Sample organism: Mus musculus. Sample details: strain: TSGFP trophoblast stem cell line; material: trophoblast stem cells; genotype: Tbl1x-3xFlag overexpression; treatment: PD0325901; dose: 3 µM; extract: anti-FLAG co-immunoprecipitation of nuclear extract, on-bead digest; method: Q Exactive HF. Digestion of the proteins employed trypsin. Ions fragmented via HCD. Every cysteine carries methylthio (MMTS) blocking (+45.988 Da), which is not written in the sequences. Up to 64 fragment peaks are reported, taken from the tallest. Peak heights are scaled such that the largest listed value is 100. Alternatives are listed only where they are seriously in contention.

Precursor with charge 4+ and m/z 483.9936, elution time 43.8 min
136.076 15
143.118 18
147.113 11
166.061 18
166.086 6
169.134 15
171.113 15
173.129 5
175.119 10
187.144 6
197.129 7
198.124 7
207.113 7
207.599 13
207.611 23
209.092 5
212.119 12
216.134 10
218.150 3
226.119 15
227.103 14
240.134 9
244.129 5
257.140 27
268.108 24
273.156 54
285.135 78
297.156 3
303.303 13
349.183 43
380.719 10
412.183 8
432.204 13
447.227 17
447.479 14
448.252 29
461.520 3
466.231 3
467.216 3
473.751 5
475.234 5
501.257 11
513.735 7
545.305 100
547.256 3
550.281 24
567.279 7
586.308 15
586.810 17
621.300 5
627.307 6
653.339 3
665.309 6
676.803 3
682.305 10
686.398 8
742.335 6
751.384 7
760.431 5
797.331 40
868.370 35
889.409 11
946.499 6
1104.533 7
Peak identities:
| m/z | ion |
|---|---|
| 175.119 | y1+ +R |
| 349.183 | y3+ +SS |
| 448.252 | y4+ +V |
| 545.305 | y5+ +P |
| 273.156 | y5++ |
| 760.431 | y7+ +SK |
| 380.719 | y7++ |
| 946.499 | y9+ +AD |
| 473.751 | y9++ |
| 586.308 | y11++ +PQ |
| 751.384 | y14++ +SDK |
| 501.257 | y14+++ |
| 550.281 | y15+++ +F |
| 447.227 | y16++++ +H |
| 285.135 | b2+ +FH |
| 432.204 | b3+ +F |
| 207.599 | b3-H2O++ |
| 257.140 | a2+ |
| 169.134 | int PV-CO |
| 197.129 | int PV |
| 198.124 | int PQ-CO |
| 216.134 | int SK |
| 226.119 | int PQ |
| 244.129 | int DK |
| 297.156 | int PQA |
| 412.183 | int PQAD |
| 627.307 | int PQADSK |
| 447.479 | y16++++ iso1 |
| 586.810 | y11++ iso1 |
Candidates, best first:
- FHFSDKPQADSKPVSSR, probability 99%
Explained intensity: 61%; Backbone bonds with an ion: 10 of 16; Observed mass: 1931.945 Da; Residues the ladder does not order: S4-K6, P7-Q8, A9-D10, S11-K12